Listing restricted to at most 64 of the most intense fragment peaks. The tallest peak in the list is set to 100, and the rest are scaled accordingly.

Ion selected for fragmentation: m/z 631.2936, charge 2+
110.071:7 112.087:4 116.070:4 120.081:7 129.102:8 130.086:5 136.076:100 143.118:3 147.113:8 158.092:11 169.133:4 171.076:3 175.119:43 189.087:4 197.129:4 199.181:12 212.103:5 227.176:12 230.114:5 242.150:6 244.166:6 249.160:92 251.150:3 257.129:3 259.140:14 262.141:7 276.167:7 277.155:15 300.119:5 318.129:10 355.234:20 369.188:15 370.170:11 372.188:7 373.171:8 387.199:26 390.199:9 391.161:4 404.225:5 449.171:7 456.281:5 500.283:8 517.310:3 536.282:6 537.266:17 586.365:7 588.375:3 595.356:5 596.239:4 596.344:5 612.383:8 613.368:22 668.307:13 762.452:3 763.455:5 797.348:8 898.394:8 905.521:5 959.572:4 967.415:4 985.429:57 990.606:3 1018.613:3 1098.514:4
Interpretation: YISTEMFQDK
Estimated confidence: 0.99
Modified residues: none
Formula: C56H84N12O19S
Precursor error: +2.4 ppm
Matched intensity: 57%
Cleavages seen: 9 of 9
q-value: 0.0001
Species: Dehalobacter restrictus
Measured neutral mass: 1260.573 Da
Assignments:
110.071 7 none
112.087 4 none
116.070 4 none
120.081 7 imm. F
129.102 8 y(1)-H2O
130.086 5 y(1)-NH3
136.076 100 imm. Y
143.118 3 none
147.113 8 y(1)
158.092 11 none
169.133 4 none
171.076 3 int(ST-H2O)
175.119 43 none
189.087 4 int(ST)
197.129 4 none
199.181 12 none
212.103 5 none
227.176 12 none
230.114 5 none
242.150 6 none
244.166 6 none
249.160 92 a(2)
251.150 3 none
257.129 3 none
259.140 14 b(2)-H2O
262.141 7 y(2)
276.167 7 none
277.155 15 b(2)
300.119 5 int(STE-H2O)
318.129 10 int(STE)
355.234 20 none
369.188 15 none
370.170 11 none
372.188 7 y(3)-H2O
373.171 8 y(3)-NH3
387.199 26 none
390.199 9 y(3)
391.161 4 int(FQD)
404.225 5 none
449.171 7 int(STEM)
456.281 5 none
500.283 8 none
517.310 3 none
536.282 6 none
537.266 17 y(4)
586.365 7 none
588.375 3 none
595.356 5 none
596.239 4 none
596.344 5 none
612.383 8 none
613.368 22 none
668.307 13 y(5)
762.452 3 none
763.455 5 none
797.348 8 y(6)
898.394 8 y(7)
905.521 5 none
959.572 4 none
967.415 4 y(8)-H2O
985.429 57 y(8)
990.606 3 none
1018.613 3 none
1098.514 4 y(9)

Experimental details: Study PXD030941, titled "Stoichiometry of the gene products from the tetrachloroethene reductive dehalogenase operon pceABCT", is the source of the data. Sampled organism(s): Dehalobacter restrictus. Digest: trypsin. Setup: Orbitrap Exploris 480, HCD.